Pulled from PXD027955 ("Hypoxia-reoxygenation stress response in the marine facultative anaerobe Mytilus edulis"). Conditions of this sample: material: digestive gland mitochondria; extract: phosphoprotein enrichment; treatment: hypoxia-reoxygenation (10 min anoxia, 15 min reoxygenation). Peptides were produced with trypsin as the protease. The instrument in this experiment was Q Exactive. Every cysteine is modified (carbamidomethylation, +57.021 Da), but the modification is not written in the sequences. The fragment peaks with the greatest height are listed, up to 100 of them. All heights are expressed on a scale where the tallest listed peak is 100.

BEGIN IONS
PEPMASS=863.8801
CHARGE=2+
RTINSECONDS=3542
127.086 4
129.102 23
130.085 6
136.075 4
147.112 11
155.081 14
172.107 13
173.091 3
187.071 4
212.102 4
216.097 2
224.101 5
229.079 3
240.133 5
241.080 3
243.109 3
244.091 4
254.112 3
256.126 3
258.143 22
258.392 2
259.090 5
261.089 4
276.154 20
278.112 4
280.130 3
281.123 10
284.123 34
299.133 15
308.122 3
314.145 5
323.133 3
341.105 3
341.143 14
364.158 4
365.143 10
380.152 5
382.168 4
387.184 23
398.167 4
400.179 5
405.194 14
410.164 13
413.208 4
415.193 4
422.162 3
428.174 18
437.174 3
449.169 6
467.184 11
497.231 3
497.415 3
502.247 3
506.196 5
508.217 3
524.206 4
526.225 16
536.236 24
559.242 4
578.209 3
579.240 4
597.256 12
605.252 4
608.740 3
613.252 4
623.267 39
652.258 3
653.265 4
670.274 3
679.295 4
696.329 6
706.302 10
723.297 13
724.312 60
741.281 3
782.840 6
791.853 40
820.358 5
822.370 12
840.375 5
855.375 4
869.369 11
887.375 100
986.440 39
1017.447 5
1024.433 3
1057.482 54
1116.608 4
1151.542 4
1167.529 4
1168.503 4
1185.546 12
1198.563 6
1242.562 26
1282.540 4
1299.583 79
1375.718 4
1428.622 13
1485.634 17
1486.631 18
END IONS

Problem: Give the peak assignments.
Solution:
- 147.112: y_1
- 276.154: y_2
- 405.194: y_3
- 536.236: y_4
- 623.267: y_5
- 724.312: y_6
- 887.375: y_7
- 986.440: y_8
- 1057.482: y_9
- 1185.546: y_10
- 1242.562: y_11
- 1299.583: y_12
- 1428.622: y_13
- 1485.634: y_14
- 791.853: y_15²⁺
- 820.358: y_16²⁺
- 299.133: b_4
- 428.174: b_5
- 670.274: b_8
- 840.375: b_10
- 129.102: y_1-H2O
- 130.085: y_1-NH3
- 258.143: y_2-H2O
- 387.184: y_3-H2O
- 605.252: y_5-H2O
- 706.302: y_6-H2O
- 869.369: y_7-H2O
- 1167.529: y_10-H2O
- 1168.503: y_10-NH3
- 1282.540: y_12-NH3
- 782.840: y_15-H2O²⁺
- 224.101: b_3-H2O
- 281.123: b_4-H2O
- 410.164: b_5-H2O
- 467.184: b_6-H2O
- 524.206: b_7-H2O
- 652.258: b_8-H2O
- 723.297: b_9-H2O
- 822.370: b_10-H2O
- 400.179: a_5
- 855.375: precursor-NH3²⁺
- 127.086: internal-GP-CO
- 155.081: internal-GP
- 187.071: internal-GE
- 212.102: internal-GPG
- 241.080: internal-EE-H2O
- 243.109: internal-GGQ
- 244.091: internal-GEG
- 259.090: internal-EE
- 261.089: internal-ME
- 284.123: internal-PGE
- 314.145: internal-GGQA
- 341.143: internal-GPGE
- 398.167: internal-PGEGG
- 449.169: internal-TSME
- 526.225: internal-PGEGGQ
- 136.075: imm Y
- 1486.631: y_14 iso1

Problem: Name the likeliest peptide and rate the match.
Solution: SGPGEGGQAVYTSMEEK - almost certain, 99%

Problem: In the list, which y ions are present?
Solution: y1, y2, y3, y4, y5, y6, y7, y8, y9, y10, y11, y12, y13, y14, y15 and y16.

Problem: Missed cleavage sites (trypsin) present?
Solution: Zero.

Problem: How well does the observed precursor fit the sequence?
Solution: Taking 863.8831 as the calculated m/z, the error equals -3.4 ppm.

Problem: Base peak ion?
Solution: m/z 887.375 is due to y_7, that is, the last 7 residues (YTSMEEK), charge 1+.